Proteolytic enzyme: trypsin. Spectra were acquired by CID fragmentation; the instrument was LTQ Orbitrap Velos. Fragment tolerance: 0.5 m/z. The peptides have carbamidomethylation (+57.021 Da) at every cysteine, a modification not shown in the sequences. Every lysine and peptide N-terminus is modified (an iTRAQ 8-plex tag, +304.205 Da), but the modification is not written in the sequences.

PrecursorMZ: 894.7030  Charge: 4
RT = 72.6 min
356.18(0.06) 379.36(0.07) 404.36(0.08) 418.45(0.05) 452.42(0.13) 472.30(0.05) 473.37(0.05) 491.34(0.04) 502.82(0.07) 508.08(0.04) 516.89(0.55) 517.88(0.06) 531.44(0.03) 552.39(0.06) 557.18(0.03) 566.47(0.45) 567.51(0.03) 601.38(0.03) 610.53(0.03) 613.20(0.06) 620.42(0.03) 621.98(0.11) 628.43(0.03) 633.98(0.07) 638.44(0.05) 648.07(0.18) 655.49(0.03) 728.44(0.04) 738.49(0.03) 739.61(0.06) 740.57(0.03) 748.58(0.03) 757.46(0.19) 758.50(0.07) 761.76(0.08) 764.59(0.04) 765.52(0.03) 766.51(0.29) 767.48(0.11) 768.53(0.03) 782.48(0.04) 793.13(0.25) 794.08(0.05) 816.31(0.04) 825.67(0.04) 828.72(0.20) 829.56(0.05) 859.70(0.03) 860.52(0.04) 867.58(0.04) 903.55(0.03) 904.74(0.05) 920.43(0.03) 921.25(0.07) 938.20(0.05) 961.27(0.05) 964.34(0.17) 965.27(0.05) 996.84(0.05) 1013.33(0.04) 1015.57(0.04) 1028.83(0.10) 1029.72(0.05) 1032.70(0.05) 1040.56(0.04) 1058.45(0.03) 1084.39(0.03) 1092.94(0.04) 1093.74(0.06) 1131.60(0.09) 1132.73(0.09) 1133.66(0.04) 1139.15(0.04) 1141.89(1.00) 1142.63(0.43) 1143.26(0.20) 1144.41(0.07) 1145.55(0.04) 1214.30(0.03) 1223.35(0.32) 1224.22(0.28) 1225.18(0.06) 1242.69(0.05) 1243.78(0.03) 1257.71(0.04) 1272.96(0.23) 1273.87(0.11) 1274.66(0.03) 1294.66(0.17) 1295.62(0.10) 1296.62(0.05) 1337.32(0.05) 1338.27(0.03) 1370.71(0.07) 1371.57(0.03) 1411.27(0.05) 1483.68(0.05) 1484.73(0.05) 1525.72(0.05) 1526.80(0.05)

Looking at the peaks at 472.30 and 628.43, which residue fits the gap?
A difference of 156.13 is observed; it matches arginine (R), residue mass 156.10.

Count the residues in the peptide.
The peptide has 29 residues.

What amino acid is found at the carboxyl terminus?
R = arginine.

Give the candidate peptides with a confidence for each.
VSFQHEVYPEESAIAGGLDQELDERPLSR
Assignment confidence: 99%

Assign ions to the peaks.
472.30 [y4], 628.43 [y5], 757.46 [y6], 1242.69 [y10], 621.98 [y10++], 793.13 [y14++], 828.72 [y15++], 964.34 [y18++], 1028.83 [y19++], 1141.89 [y21++], 1223.35 [y22++], 1272.96 [y23++], 1337.32 [y24++], 404.36 [b1], 491.34 [b2], 638.44 [b3], 766.51 [b4], 903.55 [b5], 452.42 [b5++], 1032.70 [b6], 516.89 [b6++], 1131.60 [b7], 566.47 [b7++], 1294.66 [b8], 648.07 [b8++], 620.42 [b3-H2O], 1015.57 [b6-NH3], 758.50 [y6 isotope], 767.48 [b4 isotope], 1243.78 [y10 isotope], 1295.62 [b8 isotope]

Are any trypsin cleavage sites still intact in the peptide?
None.

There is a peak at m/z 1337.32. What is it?
What appears at m/z 1337.32 is y24++, namely the last 24 residues (EVYPEESAIAGGLDQELDERPLSR), charge 2+.